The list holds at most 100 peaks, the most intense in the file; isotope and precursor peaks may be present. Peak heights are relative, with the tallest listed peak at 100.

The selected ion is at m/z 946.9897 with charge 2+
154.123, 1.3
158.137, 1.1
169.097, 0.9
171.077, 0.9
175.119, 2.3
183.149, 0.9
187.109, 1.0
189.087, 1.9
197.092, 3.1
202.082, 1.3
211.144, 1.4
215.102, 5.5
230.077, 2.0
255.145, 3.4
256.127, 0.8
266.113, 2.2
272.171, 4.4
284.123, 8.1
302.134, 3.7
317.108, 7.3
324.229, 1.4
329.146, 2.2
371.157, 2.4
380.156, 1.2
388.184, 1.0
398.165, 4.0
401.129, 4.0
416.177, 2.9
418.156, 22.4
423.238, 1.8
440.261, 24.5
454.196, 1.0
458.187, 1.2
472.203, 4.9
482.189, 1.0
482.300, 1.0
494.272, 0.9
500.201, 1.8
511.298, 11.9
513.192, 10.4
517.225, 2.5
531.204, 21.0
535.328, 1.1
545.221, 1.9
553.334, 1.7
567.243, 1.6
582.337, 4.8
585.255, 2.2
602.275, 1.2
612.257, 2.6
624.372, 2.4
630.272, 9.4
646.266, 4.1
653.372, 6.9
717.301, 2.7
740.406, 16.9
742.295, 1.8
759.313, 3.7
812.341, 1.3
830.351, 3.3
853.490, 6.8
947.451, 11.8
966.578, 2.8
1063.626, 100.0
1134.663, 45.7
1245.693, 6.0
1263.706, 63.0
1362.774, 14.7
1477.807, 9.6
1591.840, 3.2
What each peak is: y1 (175.119), y2 (272.171), y4 (440.261), y5 (511.298), y6 (582.337), y7 (653.372), y8 (740.406), y9 (853.490), y10 (966.578), y11 (1063.626), y12 (1134.663), y13 (1263.706), y14 (1362.774), y15 (1477.807), y16 (1591.840), b2 (215.102), b3 (302.134), b4 (416.177), b5 (531.204), b6 (630.272), b7 (759.313), b8 (830.351), y2-NH3 (255.145), y4-NH3 (423.238), y5-NH3 (494.272), y13-H2O (1245.693), b2-H2O (197.092), b3-H2O (284.123), b4-H2O (398.165), b5-H2O (513.192), b6-H2O (612.257), b7-NH3 (742.295), b8-H2O (812.341), a2 (187.109), a4 (388.184), a6 (602.275), int AP (169.097), int TS-H2O (171.077), int PL-CO (183.149), int TS (189.087), int SN (202.082), int PL (211.144), int ND (230.077), int SND (317.108), int PLL (324.229), int NDV (329.146), int TSND (418.156), int NDVE (458.187), int PLLSA (482.300), int PLLSAA (553.334)
What it could be:
1) [Acetyl]-ATSNDVEAPLLSAAAPAPR (99%)
Error: +0.5 ppm; Stretches of unproven order: A1-T2, P16-A17

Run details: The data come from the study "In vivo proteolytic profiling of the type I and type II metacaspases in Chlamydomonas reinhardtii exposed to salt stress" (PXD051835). This sample is of Chlamydomonas reinhardtii origin. Peptides were generated by digestion with trypsin. Spectra from Q Exactive HF.